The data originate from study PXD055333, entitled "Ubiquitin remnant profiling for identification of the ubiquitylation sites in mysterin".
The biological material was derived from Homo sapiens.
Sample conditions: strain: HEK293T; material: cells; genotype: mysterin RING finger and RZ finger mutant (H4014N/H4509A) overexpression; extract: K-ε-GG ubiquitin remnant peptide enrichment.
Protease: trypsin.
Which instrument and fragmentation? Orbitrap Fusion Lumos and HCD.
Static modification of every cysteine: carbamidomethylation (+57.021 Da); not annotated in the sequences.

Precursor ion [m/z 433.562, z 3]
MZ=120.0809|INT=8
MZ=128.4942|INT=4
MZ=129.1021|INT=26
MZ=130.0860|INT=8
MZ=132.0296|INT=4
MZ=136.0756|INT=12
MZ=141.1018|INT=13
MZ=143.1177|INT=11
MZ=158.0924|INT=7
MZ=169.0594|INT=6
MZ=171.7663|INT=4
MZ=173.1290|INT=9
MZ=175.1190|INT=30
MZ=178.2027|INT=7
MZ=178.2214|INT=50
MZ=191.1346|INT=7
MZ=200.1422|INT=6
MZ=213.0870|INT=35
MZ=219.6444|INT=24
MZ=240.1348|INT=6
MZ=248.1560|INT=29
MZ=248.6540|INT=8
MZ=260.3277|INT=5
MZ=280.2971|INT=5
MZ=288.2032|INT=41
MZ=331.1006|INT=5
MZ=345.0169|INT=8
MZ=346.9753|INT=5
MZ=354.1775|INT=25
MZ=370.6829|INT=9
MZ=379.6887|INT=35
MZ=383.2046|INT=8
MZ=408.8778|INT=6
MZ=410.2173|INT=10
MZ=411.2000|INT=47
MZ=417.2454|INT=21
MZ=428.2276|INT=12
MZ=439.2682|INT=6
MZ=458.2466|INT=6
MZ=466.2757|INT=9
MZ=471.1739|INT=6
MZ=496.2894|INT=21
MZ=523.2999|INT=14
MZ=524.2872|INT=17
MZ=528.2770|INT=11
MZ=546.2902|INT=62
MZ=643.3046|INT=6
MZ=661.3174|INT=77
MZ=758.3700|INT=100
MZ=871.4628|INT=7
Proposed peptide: QGK[GG]IPDEELR (prob. 0.99)
Modifications: a diglycine remnant of ubiquitin on K3
Chemical formula: C54H91N17O20
Intensity explained: 62%
Backbone bonds with an ion: 7 of 9
Peak annotations: 175.1190 = y1 | 288.2032 = y2 | 417.2454 = y3 | 546.2902 = y4 | 661.3174 = y5 | 758.3700 = y6 | 379.6887 = y6^2 | 871.4628 = y7 | 428.2276 = b3 | 528.2770 = y4-H2O | 643.3046 = y5-H2O | 370.6829 = y6-H2O^2 | 169.0594 = b2-NH3 | 410.2173 = b3-H2O | 411.2000 = b3-NH3 | 523.2999 = b4-H2O | 524.2872 = b4-NH3 | 158.0924 = a2 | 213.0870 = int PD | 471.1739 = int PDEE